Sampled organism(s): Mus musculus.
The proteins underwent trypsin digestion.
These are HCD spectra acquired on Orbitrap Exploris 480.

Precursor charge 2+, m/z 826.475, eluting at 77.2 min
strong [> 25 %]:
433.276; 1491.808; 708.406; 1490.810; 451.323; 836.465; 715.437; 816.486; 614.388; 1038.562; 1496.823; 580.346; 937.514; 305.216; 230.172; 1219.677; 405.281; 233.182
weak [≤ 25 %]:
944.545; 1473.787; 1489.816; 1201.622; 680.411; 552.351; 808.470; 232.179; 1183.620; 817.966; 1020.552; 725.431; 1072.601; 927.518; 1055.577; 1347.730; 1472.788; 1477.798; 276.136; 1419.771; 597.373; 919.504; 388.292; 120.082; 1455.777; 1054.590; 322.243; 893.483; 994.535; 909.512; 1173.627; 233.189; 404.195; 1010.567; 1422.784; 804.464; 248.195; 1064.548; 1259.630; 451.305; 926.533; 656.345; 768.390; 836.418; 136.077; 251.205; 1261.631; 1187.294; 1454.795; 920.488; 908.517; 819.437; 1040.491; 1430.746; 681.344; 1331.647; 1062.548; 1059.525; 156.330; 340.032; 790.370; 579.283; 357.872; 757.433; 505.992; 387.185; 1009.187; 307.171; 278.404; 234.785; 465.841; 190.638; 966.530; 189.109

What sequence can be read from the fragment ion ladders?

The precursor's neutral mass is 1650.935 Da, given m/z 826.475 and charge 2+.

y ladder, starting at 19.018 for water plus a proton, read from the C-terminus:
y1 451.323: +432.305 = K(+304.21)
y2 614.388: +163.065 = Y
y3 715.437: +101.049 = T
y4 816.486: +101.049 = T
y5 944.545: +128.059 = Q
y6 1072.601: +128.056 = Q
y7 1219.677: +147.076 = F
What remains between the final y ion and the whole peptide (MH+)? 432.27 = Q with the terminal +304.21

b series from the N-terminal end, starting value H+ (1.007):
b1 433.276: +432.269 = Q with the terminal +304.21
b2 580.346: +147.070 = F
b3 708.406: +128.060 = Q
b4 836.465: +128.059 = Q
b5 937.514: +101.049 = T
b6 1038.562: +101.048 = T
b7 1201.622: +163.060 = Y
Difference between MH+ less water and the last b ion: 432.31 = K(+304.21)

[TMTpro]-QFQQTTYK[TMTpro], calculated mass 1650.923 Da, is the peptide that was matched.

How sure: 99%
Marked peaks:
- 451.323: y1
- 614.388: y2
- 715.437: y3
- 816.486: y4
- 944.545: y5
- 1072.601: y6
- 1219.677: y7
- 433.276: b1
- 580.346: b2
- 708.406: b3
- 836.465: b4
- 937.514: b5
- 1038.562: b6
- 1201.622: b7
- 926.533: y5-H2O
- 927.518: y5-NH3
- 1054.590: y6-H2O
- 1055.577: y6-NH3
- 819.437: b4-NH3
- 919.504: b5-H2O
- 920.488: b5-NH3
- 1020.552: b6-H2O
- 1183.620: b7-H2O
- 405.281: a1
- 552.351: a2
- 680.411: a3
- 808.470: a4
- 909.512: a5
- 1010.567: a6
- 1173.627: a7
- 817.966: prec-NH3(2+)
- 276.136: internal-FQ
- 404.195: internal-FQQ
- 120.082: imm F
- 136.077: imm Y
- 305.216: whole tag